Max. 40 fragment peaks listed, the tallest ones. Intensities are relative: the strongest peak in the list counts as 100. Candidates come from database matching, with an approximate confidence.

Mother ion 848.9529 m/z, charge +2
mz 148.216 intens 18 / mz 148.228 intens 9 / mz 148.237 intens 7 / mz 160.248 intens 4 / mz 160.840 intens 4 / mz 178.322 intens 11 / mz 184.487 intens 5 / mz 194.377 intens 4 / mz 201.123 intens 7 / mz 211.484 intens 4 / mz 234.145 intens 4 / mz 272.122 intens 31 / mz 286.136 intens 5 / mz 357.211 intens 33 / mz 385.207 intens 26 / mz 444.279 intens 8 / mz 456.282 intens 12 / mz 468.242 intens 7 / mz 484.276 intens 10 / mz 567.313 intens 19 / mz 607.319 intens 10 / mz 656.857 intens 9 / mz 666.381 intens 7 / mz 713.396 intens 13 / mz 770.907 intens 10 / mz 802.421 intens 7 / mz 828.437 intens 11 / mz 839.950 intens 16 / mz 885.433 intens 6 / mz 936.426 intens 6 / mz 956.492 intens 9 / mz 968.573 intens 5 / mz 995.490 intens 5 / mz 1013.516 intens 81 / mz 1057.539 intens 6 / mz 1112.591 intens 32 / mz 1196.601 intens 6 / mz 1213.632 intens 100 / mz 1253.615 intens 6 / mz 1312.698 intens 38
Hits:
- VGDIVTVGQC(nem)RPLSK, confident, 99%
Molecular formula: C73H125N21O23S; Calculated monoisotopic mass: 1695.8978 Da; Matched intensity: 82%; Bonds covered: 10 of 14; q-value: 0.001; Observed mass: 1695.891 Da; Termini: one end was not made by the enzyme; Order not shown by the fragments: V1-G2, C10-R11, P12-L13, S14-K15
Interpreted peaks:
201.123 → internal-VT
234.145 → y2
272.122 → b3
286.136 → internal-GDI
357.211 → a4
385.207 → b4
444.279 → y4
456.282 → a5
484.276 → b5
567.313 → b6-H2O
607.319 → y10++
656.857 → y11++
666.381 → b7-H2O
713.396 → y12++
770.907 → y13++
828.437 → y6
839.950 → precursor-H2O++
956.492 → y7
1013.516 → y8
1112.591 → y9
1196.601 → y10-NH3
1213.632 → y10
1253.615 → b11
1312.698 → y11

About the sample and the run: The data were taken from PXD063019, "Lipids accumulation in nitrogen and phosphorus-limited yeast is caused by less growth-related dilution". The study's record names Yarrowia lipolytica and Rhodotorula toruloides. Conditions of this sample: strain: IFO0880; material: cells; method: label-free data-dependent acquisition, Orbitrap Fusion Lumos. Digestion was done with trypsin. Fragmentation technique: HCD.